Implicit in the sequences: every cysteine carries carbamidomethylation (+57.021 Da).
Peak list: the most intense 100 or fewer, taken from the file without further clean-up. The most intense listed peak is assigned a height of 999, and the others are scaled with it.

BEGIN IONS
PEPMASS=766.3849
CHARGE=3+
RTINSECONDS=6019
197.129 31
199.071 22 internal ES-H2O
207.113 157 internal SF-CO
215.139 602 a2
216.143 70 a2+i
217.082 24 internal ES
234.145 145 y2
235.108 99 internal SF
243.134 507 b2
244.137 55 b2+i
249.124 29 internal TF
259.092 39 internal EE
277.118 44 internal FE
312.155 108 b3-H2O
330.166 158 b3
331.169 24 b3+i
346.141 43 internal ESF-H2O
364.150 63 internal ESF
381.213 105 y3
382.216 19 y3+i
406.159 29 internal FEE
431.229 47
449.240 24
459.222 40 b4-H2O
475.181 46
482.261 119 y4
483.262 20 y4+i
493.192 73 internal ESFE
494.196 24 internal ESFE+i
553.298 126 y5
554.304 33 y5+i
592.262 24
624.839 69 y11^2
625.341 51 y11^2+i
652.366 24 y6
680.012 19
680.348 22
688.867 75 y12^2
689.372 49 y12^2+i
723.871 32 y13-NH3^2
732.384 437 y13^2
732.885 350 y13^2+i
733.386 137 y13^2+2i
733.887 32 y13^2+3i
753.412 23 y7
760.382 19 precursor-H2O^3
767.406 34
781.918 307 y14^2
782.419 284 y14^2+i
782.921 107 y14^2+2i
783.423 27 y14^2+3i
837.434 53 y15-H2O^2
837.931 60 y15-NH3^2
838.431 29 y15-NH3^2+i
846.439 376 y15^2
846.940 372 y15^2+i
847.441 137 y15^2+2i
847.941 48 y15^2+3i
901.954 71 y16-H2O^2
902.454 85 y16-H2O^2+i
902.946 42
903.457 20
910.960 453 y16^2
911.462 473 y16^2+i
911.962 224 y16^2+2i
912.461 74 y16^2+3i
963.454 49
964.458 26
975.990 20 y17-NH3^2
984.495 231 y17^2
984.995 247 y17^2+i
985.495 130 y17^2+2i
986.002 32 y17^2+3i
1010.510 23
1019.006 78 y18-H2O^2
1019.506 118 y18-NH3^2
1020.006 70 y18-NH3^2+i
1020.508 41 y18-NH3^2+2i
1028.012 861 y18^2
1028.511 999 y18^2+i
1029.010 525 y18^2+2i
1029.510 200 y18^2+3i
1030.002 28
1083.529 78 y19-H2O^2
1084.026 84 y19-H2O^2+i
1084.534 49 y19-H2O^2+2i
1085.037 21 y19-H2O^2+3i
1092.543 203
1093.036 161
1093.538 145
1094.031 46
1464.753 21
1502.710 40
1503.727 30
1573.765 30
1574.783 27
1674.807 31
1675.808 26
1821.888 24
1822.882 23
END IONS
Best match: LESFEEVSQRPQNTVATFSK
Probability correct: 99%
Monoisotopic mass: 2296.1335 Da
Mass error: -0.3 ppm
Bonds covered: 14 of 19
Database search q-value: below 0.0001
Protein match: Valine--tRNA ligase (valS, O67411)
Taxon: Aquifex aeolicus
Order taken from the database: L1-E2, R10-N13, S19-K20

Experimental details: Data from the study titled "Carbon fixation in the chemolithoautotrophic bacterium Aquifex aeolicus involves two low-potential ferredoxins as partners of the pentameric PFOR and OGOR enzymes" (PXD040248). Species sampled: Aquifex aeolicus. Experimental condition: strain: VF5; material: cells; medium: SME mineral medium with H2/CO2 and thiosulfate; time: late exponential phase; extract: soluble fraction. enzyme=trypsin. Fragmentation by HCD; spectra measured on Q Exactive.